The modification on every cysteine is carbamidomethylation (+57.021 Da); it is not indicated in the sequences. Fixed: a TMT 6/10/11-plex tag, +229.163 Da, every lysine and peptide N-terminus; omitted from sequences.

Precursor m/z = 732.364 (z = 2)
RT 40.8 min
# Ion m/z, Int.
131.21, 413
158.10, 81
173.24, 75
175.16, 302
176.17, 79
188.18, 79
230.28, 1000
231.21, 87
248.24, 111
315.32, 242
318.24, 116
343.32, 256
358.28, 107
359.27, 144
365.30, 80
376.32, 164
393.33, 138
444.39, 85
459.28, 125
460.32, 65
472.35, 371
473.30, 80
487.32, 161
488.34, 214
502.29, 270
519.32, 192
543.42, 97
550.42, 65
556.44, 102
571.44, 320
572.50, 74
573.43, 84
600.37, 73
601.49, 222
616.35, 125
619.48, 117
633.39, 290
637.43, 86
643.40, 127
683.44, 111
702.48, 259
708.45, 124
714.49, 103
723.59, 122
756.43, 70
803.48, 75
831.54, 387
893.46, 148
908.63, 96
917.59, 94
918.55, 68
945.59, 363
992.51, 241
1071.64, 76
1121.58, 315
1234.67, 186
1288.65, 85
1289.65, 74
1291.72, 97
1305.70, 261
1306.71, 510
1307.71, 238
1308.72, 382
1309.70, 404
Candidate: IEVMENPSCR (near certain)
Modified residues: only the fixed ones; Molecular formula: C57[13C]4H103N16[15N]O20S2; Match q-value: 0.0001; Observed mass: 1462.713 Da; Stretches of unproven order: P7-C9
Fragment matches: y1 at 175.16; y4 at 519.32; y5 at 633.39; y7 at 893.46; y8 at 992.51; y9 at 1121.58; b1 at 343.32; b2 at 472.35; b3 at 571.44; b4 at 702.48; b5 at 831.54; b6 at 945.59; b9 at 1289.65; y1-NH3 at 158.10; y2-NH3 at 318.24; y4-NH3 at 502.29; y5-NH3 at 616.35; a1 at 315.32; a2 at 444.39; a3 at 543.42; a5 at 803.48; a6 at 917.59; parent-H2O²⁺ at 723.59; b2 M+1 at 473.30; b3 M+1 at 572.50

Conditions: Derived from Homo sapiens. Enzyme: trypsin. Setup: Orbitrap Fusion, HCD. Fragments were measured at unit resolution, so match them within 0.5 m/z.